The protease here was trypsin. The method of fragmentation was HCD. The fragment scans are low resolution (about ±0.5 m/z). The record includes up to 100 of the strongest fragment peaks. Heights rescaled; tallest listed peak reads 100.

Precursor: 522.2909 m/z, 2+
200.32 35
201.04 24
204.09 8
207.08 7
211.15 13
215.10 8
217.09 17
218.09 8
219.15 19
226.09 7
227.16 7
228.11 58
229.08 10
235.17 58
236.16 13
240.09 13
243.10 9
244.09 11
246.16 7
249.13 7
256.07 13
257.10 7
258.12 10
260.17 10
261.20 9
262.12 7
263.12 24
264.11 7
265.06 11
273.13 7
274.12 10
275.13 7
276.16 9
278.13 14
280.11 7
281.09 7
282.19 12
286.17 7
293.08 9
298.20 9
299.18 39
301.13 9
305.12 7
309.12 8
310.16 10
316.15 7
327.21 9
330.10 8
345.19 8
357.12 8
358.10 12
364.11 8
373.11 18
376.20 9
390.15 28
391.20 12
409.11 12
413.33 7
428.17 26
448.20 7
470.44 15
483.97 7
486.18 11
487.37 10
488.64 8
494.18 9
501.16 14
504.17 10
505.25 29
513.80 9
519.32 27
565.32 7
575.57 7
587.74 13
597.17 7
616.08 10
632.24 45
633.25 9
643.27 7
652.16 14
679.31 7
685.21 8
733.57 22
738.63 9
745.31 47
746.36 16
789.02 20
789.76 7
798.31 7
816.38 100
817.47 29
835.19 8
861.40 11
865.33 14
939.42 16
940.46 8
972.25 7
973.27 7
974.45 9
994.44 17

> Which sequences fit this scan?
NLALLENEK
Probability: 98%

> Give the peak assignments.
| m/z | ion |
|---|---|
| 276.16 | y2 +EK |
| 390.15 | y3 +N |
| 519.32 | y4 +E |
| 260.17 | y4^2 |
| 632.24 | y5 +L |
| 745.31 | y6 +L |
| 816.38 | y7 +A |
| 228.11 | b2 +NL |
| 299.18 | b3 +A |
| 258.12 | y2-H2O |
| 501.16 | y4-H2O |
| 798.31 | y7-H2O |
| 211.15 | b2-NH3 |
| 281.09 | b3-H2O |
| 282.19 | b3-NH3 |
| 373.11 | y3-NH3 or y6^2 |
| 633.25 | y5 isotope |
| 746.36 | y6 isotope |
| 817.47 | y7 isotope |

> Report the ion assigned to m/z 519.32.
The peak at m/z 519.32 is y4: the last 4 residues (ENEK), charge 1+.

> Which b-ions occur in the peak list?
b2 and b3.